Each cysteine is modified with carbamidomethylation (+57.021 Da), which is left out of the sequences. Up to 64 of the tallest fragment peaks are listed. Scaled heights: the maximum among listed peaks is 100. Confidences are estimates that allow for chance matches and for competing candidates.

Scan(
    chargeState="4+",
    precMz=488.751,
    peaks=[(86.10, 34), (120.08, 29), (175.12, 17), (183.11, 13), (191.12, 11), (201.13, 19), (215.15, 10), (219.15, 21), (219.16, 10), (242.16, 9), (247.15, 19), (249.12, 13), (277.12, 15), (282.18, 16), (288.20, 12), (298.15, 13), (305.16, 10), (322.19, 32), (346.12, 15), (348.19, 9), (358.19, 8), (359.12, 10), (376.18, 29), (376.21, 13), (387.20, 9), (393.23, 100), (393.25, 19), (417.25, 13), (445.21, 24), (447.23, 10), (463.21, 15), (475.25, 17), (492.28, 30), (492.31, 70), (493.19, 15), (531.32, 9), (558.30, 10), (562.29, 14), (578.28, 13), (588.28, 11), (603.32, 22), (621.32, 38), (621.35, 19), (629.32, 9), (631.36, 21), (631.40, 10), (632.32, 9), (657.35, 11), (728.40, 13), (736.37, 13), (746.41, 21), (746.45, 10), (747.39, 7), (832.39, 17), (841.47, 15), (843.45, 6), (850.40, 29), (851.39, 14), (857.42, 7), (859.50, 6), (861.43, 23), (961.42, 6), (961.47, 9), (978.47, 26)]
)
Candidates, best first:
1. VFEVSLADLQNDEVAFR (99%)
PTMs: none; Share of listed intensity explained: 47%; Bond coverage: 12 of 16; Residues the ladder does not order: V1-F2, L6-A7, D12-V14
Fragment matches: 86.10: imm(L/I), 120.08: imm(F), 175.12: y1, 219.15: a2, 247.15: b2, 305.16: y2-NH3, 322.19: y2, 348.19: a3, 359.12: internal NDE, 376.18: b3, 393.23: y3, 447.23: internal EVAF, 475.25: b4, 562.29: b5, 603.32: y5-H2O, 657.35: b6-H2O, 728.40: b7-H2O, 736.37: y6, 746.41: b7, 832.39: y7-H2O, 850.40: y7, 861.43: b8, 961.42: y8-NH3, 978.47: y8

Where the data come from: The sample was prepared from Homo sapiens. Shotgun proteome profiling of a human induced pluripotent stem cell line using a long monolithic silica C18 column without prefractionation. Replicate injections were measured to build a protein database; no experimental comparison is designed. Sample details: material: induced pluripotent stem cells; strain: 32R1-P32. Proteins were cut into peptides with trypsin. MS instrument: TripleTOF 5600.